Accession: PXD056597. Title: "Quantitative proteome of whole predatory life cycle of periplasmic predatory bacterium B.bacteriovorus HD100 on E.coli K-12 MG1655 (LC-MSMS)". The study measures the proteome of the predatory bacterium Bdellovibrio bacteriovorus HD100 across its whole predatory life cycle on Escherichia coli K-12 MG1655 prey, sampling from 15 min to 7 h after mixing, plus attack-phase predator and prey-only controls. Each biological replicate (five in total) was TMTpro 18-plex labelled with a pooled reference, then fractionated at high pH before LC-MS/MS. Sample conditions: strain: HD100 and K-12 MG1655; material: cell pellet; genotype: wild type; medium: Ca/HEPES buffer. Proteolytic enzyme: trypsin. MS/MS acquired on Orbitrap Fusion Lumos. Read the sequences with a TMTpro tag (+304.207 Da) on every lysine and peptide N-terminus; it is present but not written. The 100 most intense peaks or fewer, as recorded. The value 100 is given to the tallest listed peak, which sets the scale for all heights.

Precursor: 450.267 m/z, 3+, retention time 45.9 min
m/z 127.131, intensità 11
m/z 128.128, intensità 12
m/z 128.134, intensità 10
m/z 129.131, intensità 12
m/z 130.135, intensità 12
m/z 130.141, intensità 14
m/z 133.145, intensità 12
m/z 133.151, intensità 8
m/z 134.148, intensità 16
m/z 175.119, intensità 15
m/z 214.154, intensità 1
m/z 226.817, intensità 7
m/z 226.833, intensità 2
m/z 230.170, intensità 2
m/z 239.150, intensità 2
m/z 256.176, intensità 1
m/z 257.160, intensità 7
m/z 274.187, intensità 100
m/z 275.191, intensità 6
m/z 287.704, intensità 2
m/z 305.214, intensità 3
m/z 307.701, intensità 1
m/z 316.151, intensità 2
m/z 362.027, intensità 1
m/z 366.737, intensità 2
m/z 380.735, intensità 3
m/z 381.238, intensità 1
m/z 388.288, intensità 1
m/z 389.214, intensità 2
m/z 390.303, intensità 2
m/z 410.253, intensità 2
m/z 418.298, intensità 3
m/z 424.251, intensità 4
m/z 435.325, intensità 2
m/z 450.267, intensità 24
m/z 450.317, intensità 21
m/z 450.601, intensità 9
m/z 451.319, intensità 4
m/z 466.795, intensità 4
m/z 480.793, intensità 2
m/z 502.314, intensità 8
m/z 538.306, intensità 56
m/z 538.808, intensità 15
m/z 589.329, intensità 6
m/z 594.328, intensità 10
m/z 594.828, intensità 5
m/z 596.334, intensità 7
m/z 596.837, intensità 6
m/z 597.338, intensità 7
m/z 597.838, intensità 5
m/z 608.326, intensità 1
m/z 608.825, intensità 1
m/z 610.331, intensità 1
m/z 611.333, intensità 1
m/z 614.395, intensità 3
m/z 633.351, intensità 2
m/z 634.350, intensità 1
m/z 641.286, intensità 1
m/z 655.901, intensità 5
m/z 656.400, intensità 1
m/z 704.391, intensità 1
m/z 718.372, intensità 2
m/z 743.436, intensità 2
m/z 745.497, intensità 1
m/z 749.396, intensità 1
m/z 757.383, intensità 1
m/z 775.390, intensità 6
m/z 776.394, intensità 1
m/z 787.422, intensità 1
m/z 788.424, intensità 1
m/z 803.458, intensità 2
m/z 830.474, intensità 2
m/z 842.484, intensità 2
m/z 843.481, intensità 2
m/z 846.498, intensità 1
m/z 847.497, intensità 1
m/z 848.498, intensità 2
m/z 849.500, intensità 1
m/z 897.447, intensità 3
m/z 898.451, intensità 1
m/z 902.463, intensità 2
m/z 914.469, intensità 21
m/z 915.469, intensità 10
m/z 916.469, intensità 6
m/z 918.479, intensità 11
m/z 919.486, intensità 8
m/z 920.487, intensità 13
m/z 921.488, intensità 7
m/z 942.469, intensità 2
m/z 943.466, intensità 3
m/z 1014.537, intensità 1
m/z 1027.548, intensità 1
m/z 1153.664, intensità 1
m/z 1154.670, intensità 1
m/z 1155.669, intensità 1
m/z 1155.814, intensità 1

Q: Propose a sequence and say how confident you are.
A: LRGESLDVR
Match probability: 0.99

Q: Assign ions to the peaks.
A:
- 274.19: y2
- 538.31: b7 2+
- 450.27: precursor 3+
- 914.47: y8-NH3
- 134.15: reporter
- 175.12: y1
- 538.81: b7 2+ isotope
- 130.14: reporter
- 130.14: reporter
- 133.15: reporter
- 129.13: reporter
- 128.13: reporter
- 127.13: reporter
- 915.47: y8-NH3 isotope
- 128.13: reporter
- 450.60: precursor 3+ isotope
- 133.15: reporter
- 257.16: y2-NH3
- 275.19: y2 isotope
- 775.39: y7
- 589.33: y5
- 916.47: y8-NH3 2nd isotope
- 424.25: b5 2+
- 418.30: b1
- 305.21: intact tag
- 614.40: b3-NH3
- 380.74: b4 2+
- 743.44: b4-NH3
- 287.70: b2 2+
- 480.79: b6 2+
- 390.30: a1
- 830.47: b5-NH3
- 389.21: y3
- 718.37: y6
- 316.15: int. SLD
- 847.50: b5
- 776.39: y7 isotope
- 256.18: y2-H2O
- 307.70: b3-NH3 2+
- 757.38: y7-H2O
- 381.24: b4 2+ isotope

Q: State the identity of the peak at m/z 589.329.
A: Peak at m/z 589.329, assigned y5: the last 5 residues (SLDVR), charge 1+.

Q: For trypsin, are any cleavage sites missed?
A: 1: after R2.

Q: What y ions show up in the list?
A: y1, y2, y3, y5, y6 and y7.